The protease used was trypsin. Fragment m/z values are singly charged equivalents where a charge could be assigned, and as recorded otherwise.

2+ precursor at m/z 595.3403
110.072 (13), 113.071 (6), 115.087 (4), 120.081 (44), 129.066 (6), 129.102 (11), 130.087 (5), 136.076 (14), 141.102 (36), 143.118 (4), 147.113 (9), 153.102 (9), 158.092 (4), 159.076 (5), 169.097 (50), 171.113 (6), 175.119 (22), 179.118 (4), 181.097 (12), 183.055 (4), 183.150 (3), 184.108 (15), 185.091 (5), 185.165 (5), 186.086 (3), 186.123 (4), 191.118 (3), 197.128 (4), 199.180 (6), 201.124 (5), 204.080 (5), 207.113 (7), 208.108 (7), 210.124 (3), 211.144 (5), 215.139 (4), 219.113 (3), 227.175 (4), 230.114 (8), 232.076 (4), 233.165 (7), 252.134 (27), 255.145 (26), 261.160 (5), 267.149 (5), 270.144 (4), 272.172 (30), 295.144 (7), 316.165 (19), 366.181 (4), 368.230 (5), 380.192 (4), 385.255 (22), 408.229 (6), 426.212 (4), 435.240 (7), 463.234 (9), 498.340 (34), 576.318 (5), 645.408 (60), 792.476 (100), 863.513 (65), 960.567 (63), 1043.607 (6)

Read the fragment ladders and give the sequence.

Precursor m/z 595.3403 at 2+ works out to 1188.666 Da neutral mass.

The y ladder begins at 19.018 (water plus a proton) and is read from the C-terminus:
y1 175.119: +156.101 = R
y2 272.172: +97.053 = P
y3 385.255: +113.083 = L/I
y4 498.340: +113.085 = L/I
y5 645.408: +147.068 = F
y6 792.476: +147.068 = F
y7 863.513: +71.037 = A
y8 960.567: +97.054 = P
Subtract the last y ion from the whole peptide (MH+): 229.11 = perhaps Q + T (order unknown)

The b ladder begins at 1.007 (a proton) and is read from the N-terminus:
b 129.066: +128.059 = perhaps Q, or A + G (order unknown)
b 230.114: +101.048 = T

From these steps alone: <128.059>TPAFFLLPR. Any L could be I.

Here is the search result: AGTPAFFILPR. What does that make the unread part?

AG accounts for the 128.059 gap (calc. 128.059).
Its calculated mass is 1188.666 Da, and the precursor gives 1188.666.

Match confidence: very high
Assigned peaks: 120.081 F immonium, 129.066 b2, 141.102 int(PA-CO), 158.092 y1-NH3, 159.076 int(GT), 169.097 int(PA), 175.119 y1, 183.150 int(LP-CO), 191.118 int(AF-CO), 199.180 int(IL-CO), 211.144 int(LP), 219.113 int(AF), 227.175 int(IL), 230.114 b3, 233.165 int(FI-CO), 252.134 int(TPA-H2O), 255.145 y2-NH3, 261.160 int(FI), 267.149 int(FF-CO), 270.144 int(TPA), 272.172 y2, 295.144 int(FF), 316.165 int(PAF), 366.181 int(AFF), 368.230 y3-NH3, 380.192 b5-H2O, 385.255 y3, 408.229 int(FFI), 463.234 int(PAFF), 498.340 y4, 576.318 int(PAFFI), 645.408 y5, 792.476 y6, 863.513 y7, 960.567 y8, 1043.607 y9-H2O